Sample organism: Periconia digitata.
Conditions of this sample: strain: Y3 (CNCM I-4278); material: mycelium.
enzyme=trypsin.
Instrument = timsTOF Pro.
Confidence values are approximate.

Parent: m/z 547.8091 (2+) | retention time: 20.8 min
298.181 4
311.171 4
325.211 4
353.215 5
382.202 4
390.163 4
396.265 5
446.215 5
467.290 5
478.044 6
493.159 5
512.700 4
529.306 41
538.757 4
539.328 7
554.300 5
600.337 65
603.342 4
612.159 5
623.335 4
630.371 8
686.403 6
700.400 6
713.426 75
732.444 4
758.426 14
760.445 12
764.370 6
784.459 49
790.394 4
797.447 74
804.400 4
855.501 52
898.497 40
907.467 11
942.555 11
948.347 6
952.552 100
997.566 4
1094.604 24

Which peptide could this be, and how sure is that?
AAPAAIAPSLGR
Confidence: confident, 99%

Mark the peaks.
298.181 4 ?
311.171 4 b4
325.211 4 ?
353.215 5 int(PAAI)
382.202 4 b5
390.163 4 ?
396.265 5 ?
446.215 5 ?
467.290 5 ?
478.044 6 ?
493.159 5 ?
512.700 4 ?
529.306 41 y5
538.757 4 ?
539.328 7 ?
554.300 5 ?
600.337 65 y6
603.342 4 ?
612.159 5 ?
623.335 4 ?
630.371 8 ?
686.403 6 ?
700.400 6 ?
713.426 75 y7
732.444 4 ?
758.426 14 ?
760.445 12 ?
764.370 6 ?
784.459 49 y8
790.394 4 ?
797.447 74 ?
804.400 4 ?
855.501 52 y9
898.497 40 ?
907.467 11 ?
942.555 11 ?
948.347 6 ?
952.552 100 y10
997.566 4 ?
1094.604 24 ?

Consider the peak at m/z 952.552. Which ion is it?
The ion y10 accounts for m/z 952.552: the last 10 residues (PAAIAPSLGR), charge 1+.

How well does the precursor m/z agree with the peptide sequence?
Error -18.9 ppm vs. calculated m/z 547.8195.

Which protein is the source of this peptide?
Cap binding protein (PDIGIT_LOCUS6274, A0A9W4UE49), residues 625 to 636.